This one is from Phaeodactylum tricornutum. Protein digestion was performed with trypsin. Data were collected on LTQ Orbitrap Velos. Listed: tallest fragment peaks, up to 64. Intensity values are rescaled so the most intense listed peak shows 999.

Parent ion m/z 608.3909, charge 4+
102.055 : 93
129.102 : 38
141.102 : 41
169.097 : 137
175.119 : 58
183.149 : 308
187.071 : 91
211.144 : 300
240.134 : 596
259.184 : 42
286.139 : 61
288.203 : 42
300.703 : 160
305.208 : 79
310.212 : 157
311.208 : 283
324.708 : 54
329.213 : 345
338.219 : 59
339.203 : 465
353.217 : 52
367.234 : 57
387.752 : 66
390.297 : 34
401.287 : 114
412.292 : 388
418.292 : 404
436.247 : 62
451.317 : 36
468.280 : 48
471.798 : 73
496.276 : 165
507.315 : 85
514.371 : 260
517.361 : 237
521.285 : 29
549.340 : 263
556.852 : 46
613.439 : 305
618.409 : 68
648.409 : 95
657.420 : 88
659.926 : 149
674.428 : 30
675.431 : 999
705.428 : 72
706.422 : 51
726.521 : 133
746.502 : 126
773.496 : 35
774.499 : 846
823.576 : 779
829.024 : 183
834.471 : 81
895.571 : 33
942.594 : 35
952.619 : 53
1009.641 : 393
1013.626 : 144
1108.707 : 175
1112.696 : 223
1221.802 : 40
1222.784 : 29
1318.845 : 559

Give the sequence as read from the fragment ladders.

For the precursor at m/z 608.3909 in charge state 4+, the neutral mass is 2429.534 Da.

y series, read from the C-terminus, beginning at water plus a proton (19.018):
y1 175.119: +156.101 = R
y2 288.203: +113.084 = L/I
y3 401.287: +113.084 = L/I
y4 514.371: +113.084 = L/I
y5 613.439: +99.068 = V
y6 726.521: +113.082 = L/I
y7 823.576: +97.055 = P
y8 952.619: +129.043 = E
y9 1009.641: +57.022 = G
y10 1108.707: +99.066 = V
y11 1221.802: +113.095 = L/I
y12 1318.845: +97.043 = P
From the final y ion to the full peptide (MH+): 1111.70 = unidentified residues

b series | from N-terminus | start H+ (1.007):
b1 418.292: +417.285 = L/I with the terminal +304.21
b2 517.361: +99.069 = V
b3 618.409: +101.048 = T
b4 675.431: +57.022 = G
b5 774.499: +99.068 = V
b7 942.594: +168.095 = a gap that could be A + P
b8 1013.626: +71.032 = A
b9 1112.696: +99.070 = V

Partial sequence: [iTRAQ8plex]-LVTGV<gap 168.095>AVPLVGEPLVLLLR. L is written for L/I.

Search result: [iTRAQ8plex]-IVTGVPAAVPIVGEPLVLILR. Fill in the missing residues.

PA accounts for the 168.095 gap (calc. 168.090).
Peptide mass: 2429.529 Da (calculated).

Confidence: 99%
Explained peaks:
ion	m/z
imm(E)	102.055
internal-PA-CO	141.102
internal-PA	169.097
y1	175.119
internal-PI-CO	183.149
internal-GE	187.071
internal-PI	211.144
internal-PAA	240.134
internal-VGE	286.139
y2	288.203
internal-VPI	310.212
internal-VPAA	339.203
internal-PIVG	367.234
a1	390.297
y3	401.287
y7++	412.292
b1	418.292
internal-PIVGE	496.276
y4	514.371
b2	517.361
internal-PAAVPI	549.340
y5	613.439
b3	618.409
b4-H2O	657.420
y12++	659.926
b4	675.431
y6	726.521
a5	746.502
b5	774.499
y7	823.576
y16++	829.024
b7	942.594
y8	952.619
y9	1009.641
b8	1013.626
y10	1108.707
b9	1112.696
y11	1221.802
y12	1318.845